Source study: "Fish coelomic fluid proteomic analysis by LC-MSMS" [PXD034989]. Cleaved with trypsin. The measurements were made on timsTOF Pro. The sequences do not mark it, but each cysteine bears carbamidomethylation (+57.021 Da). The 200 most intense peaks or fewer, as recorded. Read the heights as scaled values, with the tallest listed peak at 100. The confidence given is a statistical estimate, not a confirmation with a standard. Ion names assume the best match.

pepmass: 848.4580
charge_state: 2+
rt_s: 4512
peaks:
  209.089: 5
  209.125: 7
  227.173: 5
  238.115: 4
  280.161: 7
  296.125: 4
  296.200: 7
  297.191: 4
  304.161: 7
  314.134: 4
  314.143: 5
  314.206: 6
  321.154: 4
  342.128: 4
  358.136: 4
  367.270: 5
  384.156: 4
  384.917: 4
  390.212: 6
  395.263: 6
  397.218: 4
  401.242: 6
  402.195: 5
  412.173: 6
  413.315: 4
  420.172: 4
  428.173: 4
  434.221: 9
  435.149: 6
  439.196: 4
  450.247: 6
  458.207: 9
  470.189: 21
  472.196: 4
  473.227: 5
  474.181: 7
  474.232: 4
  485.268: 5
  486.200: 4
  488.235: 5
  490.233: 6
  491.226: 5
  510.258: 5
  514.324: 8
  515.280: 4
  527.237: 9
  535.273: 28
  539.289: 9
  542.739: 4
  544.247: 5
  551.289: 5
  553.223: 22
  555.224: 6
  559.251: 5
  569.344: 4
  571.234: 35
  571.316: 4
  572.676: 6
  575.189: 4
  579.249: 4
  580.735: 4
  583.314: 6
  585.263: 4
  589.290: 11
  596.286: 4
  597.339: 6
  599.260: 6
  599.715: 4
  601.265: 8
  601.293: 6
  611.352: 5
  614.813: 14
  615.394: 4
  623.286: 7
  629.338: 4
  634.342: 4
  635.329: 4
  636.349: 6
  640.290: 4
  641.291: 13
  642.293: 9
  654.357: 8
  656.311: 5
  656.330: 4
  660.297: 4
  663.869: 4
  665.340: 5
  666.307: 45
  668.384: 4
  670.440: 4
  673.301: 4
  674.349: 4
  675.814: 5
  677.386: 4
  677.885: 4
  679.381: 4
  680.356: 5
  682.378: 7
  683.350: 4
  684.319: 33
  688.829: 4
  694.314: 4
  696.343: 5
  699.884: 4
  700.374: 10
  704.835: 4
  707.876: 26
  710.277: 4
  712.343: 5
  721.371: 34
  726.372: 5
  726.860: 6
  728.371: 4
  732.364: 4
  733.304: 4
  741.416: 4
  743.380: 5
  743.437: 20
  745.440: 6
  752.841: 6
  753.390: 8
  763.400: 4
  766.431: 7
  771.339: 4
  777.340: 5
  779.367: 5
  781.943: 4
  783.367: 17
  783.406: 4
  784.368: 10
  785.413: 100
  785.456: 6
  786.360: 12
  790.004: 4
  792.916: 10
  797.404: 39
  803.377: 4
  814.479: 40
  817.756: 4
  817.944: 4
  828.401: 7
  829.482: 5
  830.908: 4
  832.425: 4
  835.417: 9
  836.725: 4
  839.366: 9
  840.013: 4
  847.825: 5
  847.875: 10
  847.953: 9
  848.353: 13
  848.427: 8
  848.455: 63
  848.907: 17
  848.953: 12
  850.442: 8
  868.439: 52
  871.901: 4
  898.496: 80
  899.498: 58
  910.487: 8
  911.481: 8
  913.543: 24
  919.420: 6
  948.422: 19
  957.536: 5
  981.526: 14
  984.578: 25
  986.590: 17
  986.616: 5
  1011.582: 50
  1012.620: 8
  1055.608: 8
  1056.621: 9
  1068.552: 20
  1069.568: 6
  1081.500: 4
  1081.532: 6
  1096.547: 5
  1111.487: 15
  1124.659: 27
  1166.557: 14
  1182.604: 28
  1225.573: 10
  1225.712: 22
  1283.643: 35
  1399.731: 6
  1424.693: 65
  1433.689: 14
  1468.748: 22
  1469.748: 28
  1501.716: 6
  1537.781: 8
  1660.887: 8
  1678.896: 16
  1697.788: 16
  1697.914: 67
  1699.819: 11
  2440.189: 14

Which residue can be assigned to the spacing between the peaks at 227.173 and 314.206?
Here the gap is 87.033, a match for serine (S) with its residue mass of 87.032.

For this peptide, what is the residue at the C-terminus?
Lysine (K)

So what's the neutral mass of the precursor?
Taking the proton mass 1.00728 off the m/z and then multiplying by 2 gives 1694.901 Da.

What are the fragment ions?
mz,ion
434.221,y4
535.273,y5
634.342,y6
721.371,y7
868.439,y8
981.526,y9
1068.552,y10
1182.604,y11
1283.643,y12
1469.748,y14
227.173,b2
314.206,b3
514.324,b5
850.442,y8-H2O
683.350,y13-NH3++
726.372,y14-H2O++
726.860,y14-NH3++
783.406,y15-NH3++
296.200,b3-H2O
395.263,b4-H2O
957.536,b9-H2O
848.455,precursor++
848.953,precursor++ isotope

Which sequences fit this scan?
1. LISVTNSLFSVTGTEK, 99%
Apparently also in the isolation window: DPEQTIILPVVADER/2 at m/z 847.95, with y2 304.161, b3 342.128, b4 470.189, b5 571.234, y5 589.290, b6 684.319, y7 785.413, b7 797.404, y8 898.496, b8 910.487, y9 1011.582, y10 1124.659, y11 1225.712